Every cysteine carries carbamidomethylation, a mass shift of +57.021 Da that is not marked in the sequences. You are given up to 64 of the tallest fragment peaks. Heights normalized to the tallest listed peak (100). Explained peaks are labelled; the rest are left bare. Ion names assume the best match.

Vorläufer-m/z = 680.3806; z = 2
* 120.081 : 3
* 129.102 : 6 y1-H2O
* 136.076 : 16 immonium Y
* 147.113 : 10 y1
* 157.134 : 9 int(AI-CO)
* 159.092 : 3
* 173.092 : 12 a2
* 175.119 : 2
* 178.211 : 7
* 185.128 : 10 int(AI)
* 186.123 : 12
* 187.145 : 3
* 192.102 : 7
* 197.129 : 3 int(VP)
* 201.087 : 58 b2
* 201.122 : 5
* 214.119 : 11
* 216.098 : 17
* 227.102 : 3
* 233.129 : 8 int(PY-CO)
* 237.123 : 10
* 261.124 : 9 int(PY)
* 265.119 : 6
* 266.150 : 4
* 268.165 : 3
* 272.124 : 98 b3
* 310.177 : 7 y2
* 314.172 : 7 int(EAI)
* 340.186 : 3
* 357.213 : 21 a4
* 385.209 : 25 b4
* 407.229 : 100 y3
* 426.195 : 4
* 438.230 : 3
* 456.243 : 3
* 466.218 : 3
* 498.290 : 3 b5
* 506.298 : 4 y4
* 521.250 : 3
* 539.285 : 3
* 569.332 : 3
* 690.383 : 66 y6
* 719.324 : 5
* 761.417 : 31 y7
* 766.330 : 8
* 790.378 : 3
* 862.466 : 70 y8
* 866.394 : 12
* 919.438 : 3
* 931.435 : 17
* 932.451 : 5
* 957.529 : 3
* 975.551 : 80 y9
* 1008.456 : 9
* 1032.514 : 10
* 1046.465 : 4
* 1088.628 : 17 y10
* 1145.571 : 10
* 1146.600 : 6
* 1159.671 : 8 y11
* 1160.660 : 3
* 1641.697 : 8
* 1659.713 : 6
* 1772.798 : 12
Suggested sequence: AEAILTAPSVPYK, 0.99
Mods: none
Monoisotopic mass: 1358.7446 Da
Matched intensity: 74%
Bonds covered: 10 of 12
Stretches of unproven order: A1-E2, P8-S9

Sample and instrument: Species in the dataset: Spodoptera frugiperda and Trichoplusia ni. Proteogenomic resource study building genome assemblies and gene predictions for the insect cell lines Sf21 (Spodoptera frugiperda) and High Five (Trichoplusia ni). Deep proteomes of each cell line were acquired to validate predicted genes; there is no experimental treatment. The sample: strain: High Five; material: cells; extract: tryptic peptides, high pH reversed-phase prefractionated; method: MaxQuant Andromeda peak list, HCD FTMS. Digestion enzyme: trypsin. Processing: isotope clusters collapsed and converted to charge 1; other peaks left as measured.